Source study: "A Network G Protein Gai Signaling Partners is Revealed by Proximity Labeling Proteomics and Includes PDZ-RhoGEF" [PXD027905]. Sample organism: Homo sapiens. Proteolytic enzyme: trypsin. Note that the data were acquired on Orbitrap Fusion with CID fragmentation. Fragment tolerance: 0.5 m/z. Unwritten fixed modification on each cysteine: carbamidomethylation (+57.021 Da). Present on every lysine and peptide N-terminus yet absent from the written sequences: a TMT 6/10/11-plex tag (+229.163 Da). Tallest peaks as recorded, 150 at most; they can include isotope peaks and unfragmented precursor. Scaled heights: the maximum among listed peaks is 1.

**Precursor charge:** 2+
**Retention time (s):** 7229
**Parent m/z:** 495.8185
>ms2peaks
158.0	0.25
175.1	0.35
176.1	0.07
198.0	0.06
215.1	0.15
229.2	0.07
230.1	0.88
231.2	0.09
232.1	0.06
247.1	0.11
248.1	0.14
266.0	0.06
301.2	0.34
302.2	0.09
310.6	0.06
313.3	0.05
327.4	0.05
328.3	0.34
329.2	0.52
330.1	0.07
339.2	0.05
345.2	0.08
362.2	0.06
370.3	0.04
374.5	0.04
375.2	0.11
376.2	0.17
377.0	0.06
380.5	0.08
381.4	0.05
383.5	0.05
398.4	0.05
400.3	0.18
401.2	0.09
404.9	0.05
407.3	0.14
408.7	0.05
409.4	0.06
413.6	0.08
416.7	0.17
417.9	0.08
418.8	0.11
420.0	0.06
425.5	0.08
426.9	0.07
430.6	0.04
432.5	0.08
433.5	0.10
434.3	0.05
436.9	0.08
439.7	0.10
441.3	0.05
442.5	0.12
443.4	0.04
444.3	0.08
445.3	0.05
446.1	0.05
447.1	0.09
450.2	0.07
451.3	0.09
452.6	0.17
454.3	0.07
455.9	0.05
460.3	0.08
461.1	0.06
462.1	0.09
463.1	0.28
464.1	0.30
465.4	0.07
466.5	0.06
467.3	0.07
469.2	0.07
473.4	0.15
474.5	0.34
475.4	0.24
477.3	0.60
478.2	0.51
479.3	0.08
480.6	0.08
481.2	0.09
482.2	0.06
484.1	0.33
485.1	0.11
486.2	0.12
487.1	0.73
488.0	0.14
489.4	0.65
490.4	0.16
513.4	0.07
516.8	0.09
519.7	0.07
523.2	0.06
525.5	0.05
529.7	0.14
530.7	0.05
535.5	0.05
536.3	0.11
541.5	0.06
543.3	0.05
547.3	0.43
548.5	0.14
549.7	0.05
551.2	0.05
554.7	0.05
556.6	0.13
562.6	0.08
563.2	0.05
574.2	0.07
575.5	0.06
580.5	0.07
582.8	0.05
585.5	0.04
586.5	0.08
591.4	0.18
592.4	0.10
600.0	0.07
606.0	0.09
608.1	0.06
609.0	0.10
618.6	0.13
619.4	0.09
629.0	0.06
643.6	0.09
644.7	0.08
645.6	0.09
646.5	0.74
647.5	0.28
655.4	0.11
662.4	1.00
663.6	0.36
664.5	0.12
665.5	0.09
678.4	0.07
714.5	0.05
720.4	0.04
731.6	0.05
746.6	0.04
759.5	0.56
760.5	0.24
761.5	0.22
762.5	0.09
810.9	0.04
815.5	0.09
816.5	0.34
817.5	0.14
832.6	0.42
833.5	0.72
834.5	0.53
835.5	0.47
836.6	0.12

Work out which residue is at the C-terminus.
Arginine, R.

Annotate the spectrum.
175.1 -> y1 +R, 345.2 -> y3 +LG, 444.3 -> y4 +V, 591.4 -> y5 +F, 662.4 -> y6 +A, 329.2 -> b1 +V, 400.3 -> b2 +A, 547.3 -> b3 +F, 646.5 -> b4 +V, 759.5 -> b5 +L, 816.5 -> b6 +G, 215.1 -> y2-NH3, 301.2 -> a1, 487.1 -> p-H2O++, 548.5 -> b3 iso1, 647.5 -> b4 iso1, 663.6 -> y6 iso1, 760.5 -> b5 iso1, 817.5 -> b6 iso1

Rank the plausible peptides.
VAFVLGR, 0.99

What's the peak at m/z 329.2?
The signal at m/z 329.2 corresponds to b1, namely the first residue (V), charge 1+.

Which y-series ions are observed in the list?
y1, y3, y4, y5 and y6.

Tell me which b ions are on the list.
b1, b2, b3, b4, b5 and b6.